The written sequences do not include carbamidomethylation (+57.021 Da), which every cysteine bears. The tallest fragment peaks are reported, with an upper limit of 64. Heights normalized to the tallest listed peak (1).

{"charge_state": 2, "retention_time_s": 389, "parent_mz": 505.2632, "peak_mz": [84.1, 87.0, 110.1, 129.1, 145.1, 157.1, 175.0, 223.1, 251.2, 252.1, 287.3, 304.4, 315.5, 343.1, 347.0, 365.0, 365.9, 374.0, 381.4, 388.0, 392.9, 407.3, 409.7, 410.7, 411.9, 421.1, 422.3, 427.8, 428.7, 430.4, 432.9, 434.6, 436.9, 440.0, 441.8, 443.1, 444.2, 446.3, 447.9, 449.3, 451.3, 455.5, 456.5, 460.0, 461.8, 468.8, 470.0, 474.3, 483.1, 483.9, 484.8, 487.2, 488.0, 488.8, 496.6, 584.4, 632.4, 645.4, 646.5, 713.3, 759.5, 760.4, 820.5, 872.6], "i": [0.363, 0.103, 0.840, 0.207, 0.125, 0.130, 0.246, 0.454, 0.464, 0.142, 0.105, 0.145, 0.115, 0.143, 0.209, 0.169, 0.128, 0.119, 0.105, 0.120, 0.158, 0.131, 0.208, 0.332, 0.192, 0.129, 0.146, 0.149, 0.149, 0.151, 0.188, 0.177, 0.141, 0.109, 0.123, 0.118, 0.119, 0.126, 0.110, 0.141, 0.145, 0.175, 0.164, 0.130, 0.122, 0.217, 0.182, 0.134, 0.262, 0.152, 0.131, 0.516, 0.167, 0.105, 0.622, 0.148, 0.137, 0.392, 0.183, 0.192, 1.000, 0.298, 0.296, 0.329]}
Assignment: HLNPSTGQR
Match probability: 0.95
Modified residues: none
Chemical formula: C41H68N16O14
Monoisotopic mass: 1008.5101 Da
Explained intensity: 33%
Bonds covered: 4 of 8
Source protein: RRM domain-containing protein (TGME49_206670, S8F8N1)
Taxon: Toxoplasma gondii
Residues whose order the peaks leave open: P4-Q8
Ion assignments:
759.5  y(7)
496.6  parent-H2O^2+
251.2  b(2)
223.1  a(2)
645.4  y(6)
872.6  y(8)
760.4  y(7) M+1
175.0  y(1)
646.5  y(6) M+1
436.9  y(8)^2+
632.4  b(6)-H2O
157.1  y(1)-H2O
444.2  b(4)-H2O or y(4)-NH3

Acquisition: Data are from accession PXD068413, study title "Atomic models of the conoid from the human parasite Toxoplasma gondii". This sample is of Toxoplasma gondii origin. Protease used: trypsin. Instrument of acquisition: Orbitrap Eclipse. Fragments were measured at unit resolution, so match them within 0.5 m/z.